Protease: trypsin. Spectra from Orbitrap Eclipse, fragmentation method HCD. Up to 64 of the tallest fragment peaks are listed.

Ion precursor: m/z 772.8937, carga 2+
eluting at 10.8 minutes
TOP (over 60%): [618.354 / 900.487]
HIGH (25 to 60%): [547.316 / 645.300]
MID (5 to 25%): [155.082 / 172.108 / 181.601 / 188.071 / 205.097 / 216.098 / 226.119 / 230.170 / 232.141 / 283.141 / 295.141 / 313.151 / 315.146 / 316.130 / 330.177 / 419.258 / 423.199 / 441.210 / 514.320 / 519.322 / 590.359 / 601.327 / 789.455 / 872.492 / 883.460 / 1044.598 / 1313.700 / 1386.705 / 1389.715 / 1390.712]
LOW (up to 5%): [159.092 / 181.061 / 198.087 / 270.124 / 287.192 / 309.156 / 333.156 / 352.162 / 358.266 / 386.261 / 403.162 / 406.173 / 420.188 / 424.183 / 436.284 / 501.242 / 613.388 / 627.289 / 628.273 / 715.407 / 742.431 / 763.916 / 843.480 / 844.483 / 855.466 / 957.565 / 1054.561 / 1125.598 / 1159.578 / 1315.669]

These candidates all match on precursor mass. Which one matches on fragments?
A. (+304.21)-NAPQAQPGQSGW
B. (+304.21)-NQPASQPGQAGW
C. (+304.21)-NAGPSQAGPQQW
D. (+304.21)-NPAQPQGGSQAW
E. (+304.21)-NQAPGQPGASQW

Pick E, (+304.21)-NQAPGQPGASQW. In terms of matched b and y ions, the counts are 3 for A, 5 for B, 4 for C, 4 for D and 11 for E.

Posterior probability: 99%
Peak labels:
- 155.082: internal PG
- 159.092: imm(W)
- 198.087: internal SQ-H2O
- 205.097: y1+
- 216.098: internal SQ
- 226.119: internal QP
- 283.141: internal PGQ
- 313.151: internal PGAS
- 315.146: y2-H2O+
- 316.130: y2-NH3+
- 333.156: y2+
- 403.162: y3-NH3+
- 419.258: b1+
- 420.188: y3+
- 441.210: internal PGASQ
- 519.322: a2+
- 547.316: b2+
- 590.359: a3+
- 601.327: b3-NH3+
- 618.354: b3+
- 627.289: y6-H2O+
- 628.273: y6-NH3+
- 645.300: y6+
- 715.407: b4+
- 872.492: a6+
- 883.460: b6-NH3+
- 900.487: b6+
- 1054.561: b8+
- 1125.598: b9+